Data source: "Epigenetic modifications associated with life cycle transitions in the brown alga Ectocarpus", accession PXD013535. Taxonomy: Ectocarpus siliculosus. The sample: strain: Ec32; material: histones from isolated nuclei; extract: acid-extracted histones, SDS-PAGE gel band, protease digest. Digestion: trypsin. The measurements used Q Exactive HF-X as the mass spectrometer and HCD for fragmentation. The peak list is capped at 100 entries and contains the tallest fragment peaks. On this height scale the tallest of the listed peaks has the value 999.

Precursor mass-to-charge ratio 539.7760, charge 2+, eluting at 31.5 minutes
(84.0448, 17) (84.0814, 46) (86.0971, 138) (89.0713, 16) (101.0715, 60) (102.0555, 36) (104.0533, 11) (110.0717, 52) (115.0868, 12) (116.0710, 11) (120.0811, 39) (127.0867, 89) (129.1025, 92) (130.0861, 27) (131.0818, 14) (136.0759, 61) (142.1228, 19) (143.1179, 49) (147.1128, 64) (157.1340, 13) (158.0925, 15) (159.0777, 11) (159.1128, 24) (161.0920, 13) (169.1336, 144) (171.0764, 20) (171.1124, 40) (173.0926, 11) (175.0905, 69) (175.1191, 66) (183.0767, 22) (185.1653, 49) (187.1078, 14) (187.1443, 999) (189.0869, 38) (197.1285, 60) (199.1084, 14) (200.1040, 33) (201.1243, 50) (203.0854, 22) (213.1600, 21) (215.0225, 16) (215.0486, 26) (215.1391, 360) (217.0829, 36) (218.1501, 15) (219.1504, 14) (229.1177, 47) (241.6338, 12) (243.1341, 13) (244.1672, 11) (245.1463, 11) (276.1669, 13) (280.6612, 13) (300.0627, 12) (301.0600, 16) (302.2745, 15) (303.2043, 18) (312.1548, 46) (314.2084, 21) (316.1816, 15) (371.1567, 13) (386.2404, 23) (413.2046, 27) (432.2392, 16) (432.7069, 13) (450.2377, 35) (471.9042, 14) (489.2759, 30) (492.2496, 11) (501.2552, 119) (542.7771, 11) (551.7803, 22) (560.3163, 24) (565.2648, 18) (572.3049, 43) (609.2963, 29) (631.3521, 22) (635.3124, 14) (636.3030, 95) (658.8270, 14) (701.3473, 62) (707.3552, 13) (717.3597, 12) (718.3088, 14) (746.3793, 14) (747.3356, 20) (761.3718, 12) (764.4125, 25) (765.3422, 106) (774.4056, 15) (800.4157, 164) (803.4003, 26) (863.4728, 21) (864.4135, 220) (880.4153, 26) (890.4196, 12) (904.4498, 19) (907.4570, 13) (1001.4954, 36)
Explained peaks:
- 187.1443: a2
- 215.1391: b2
- 864.4135: y8
- 800.4157: y8-64
- 86.0971: imm. L/I
- 765.3422: y7
- 636.3030: y6
- 129.1025: y1-18
- 147.1128: y1
- 701.3473: y7-64
- 197.1285: b2-18
- 201.1243: internal VE-28
- 185.1653: internal IV-28
- 229.1177: internal VE
- 84.0814: imm. K-17
- 572.3049: y6-64
- 102.0555: imm. E
- 450.2377: y4
- 130.0861: y1-17
- 386.2404: y4-64
- 314.2084: b3
- 213.1600: internal IV
- 747.3356: y7-18
- 303.2043: y3
- 565.2648: y5
- 84.0448: imm. E-18
- 432.7069: y8^2
- 104.0533: imm. M
Call: TIVEADM[+15.9949]GVK
Reliability: 0.99
Also possible: -
Mods: oxidation on M7
Formula: C45H79N11O17S
Protein match: Uncharacterized protein (Esi_0231_0015, D7FSC2)
Location: 28-37
Protein's organism: Ectocarpus siliculosus